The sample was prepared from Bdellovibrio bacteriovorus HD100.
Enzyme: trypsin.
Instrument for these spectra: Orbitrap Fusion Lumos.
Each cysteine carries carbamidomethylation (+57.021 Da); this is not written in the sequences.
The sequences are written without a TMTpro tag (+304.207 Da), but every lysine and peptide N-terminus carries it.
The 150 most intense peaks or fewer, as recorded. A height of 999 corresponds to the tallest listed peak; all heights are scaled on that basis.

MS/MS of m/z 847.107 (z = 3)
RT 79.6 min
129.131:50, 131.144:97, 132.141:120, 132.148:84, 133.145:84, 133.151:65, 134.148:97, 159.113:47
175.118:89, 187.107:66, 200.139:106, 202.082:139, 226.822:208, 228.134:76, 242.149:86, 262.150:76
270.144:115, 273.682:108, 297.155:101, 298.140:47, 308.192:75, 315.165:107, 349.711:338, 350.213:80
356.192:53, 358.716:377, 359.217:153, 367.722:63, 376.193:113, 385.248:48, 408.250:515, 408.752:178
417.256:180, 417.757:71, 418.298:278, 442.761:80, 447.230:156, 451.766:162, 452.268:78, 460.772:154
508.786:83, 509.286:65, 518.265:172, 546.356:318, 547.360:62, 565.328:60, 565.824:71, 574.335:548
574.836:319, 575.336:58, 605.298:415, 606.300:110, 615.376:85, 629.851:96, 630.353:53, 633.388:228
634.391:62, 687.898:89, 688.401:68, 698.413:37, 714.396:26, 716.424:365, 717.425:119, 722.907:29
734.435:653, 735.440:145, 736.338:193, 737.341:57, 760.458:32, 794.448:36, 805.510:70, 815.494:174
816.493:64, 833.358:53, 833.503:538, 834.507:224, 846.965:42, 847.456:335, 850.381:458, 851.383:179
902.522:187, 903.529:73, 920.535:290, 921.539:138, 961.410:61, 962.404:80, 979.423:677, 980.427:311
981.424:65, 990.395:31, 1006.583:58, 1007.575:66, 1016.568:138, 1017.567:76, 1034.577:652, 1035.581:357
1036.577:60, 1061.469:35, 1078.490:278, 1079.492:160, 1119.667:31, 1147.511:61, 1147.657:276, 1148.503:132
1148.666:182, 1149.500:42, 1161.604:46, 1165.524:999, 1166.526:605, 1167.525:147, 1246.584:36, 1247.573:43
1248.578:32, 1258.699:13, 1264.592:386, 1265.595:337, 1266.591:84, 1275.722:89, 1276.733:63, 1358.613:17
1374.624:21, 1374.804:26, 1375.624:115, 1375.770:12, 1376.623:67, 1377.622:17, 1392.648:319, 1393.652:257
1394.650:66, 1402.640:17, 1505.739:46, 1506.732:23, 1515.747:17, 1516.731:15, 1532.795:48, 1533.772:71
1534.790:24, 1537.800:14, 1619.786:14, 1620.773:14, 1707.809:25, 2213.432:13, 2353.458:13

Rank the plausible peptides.
LQSTVSNIQVSVENMSAANSR
Certainty: 0.99

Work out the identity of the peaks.
reporter = 129.131 | reporter = 131.144 | reporter = 132.141 | reporter = 132.148 | reporter = 133.145 | reporter = 133.151 | reporter = 134.148 | internal VS-28 = 159.113 | y1 = 175.118 | internal VS = 187.107 | internal NI-28 = 200.139 | internal SN = 202.082 | internal NI = 228.134 | internal IQ = 242.149 | y2 = 262.150 | internal SNI-18 = 297.155 | internal SNI = 315.165 | internal NIQ = 356.192 | y3 = 376.193 | b1 = 418.298 | y4 = 447.230 | y5 = 518.265 | b2 = 546.356 | b2 13C = 547.360 | y6 = 605.298 | y6 13C = 606.300 | b3-18 = 615.376 | b3 = 633.388 | b3 13C = 634.391 | b4-18 = 716.424 | b4-18 13C = 717.425 | b4 = 734.435 | b4 13C = 735.440 | y7 = 736.338 | y7 13C = 737.341 | a5 = 805.510 | b5-18 = 815.494 | b5-18 13C = 816.493 | y8-17 = 833.358 | b5 = 833.503 | b5 13C = 834.507 | y8 = 850.381 | y8 13C = 851.383 | b6-18 = 902.522 | b6-18 13C = 903.529 | b6 = 920.535 | b6 13C = 921.539 | y9-18 = 961.410 | y9-17 = 962.404 | y9 = 979.423 | y9 13C = 980.427 | y9 13C2 = 981.424 | a7 = 1006.583 | b7-18 = 1016.568 | b7-18 13C = 1017.567 | b7 = 1034.577 | b7 13C = 1035.581 | b7 13C2 = 1036.577 | y10-17 = 1061.469 | y10 = 1078.490 | y10 13C = 1079.492 | a8 = 1119.667 | y11-18 = 1147.511 | b8 = 1147.657 | y11-17 = 1148.503 | b8 13C = 1148.666 | y11-17 13C = 1149.500 | y11 = 1165.524 | y11 13C = 1166.526 | y11 13C2 = 1167.525 | y12-18 = 1246.584 | y12-17 = 1247.573 | y12-17 13C = 1248.578 | b9-17 = 1258.699 | y12 = 1264.592 | y12 13C = 1265.595 | y12 13C2 = 1266.591 | b9 = 1275.722 | b9 13C = 1276.733 | y13-17 = 1375.624 | y13-17 13C = 1376.623 | y13-17 13C2 = 1377.622 | y13 = 1392.648 | y13 13C = 1393.652 | y13 13C2 = 1394.650 | y14 = 1505.739 | y14 13C = 1506.732 | y15 = 1619.786

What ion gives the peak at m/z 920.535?
m/z 920.535: b6, the first 6 residues (LQSTVS), charge 1+.

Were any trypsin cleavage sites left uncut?
Zero.

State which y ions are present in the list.
y1, y2, y3, y4, y5, y6, y7, y8, y9, y10, y11, y12, y13, y14 and y15.

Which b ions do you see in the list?
b1, b2, b3, b4, b5, b6, b7, b8 and b9.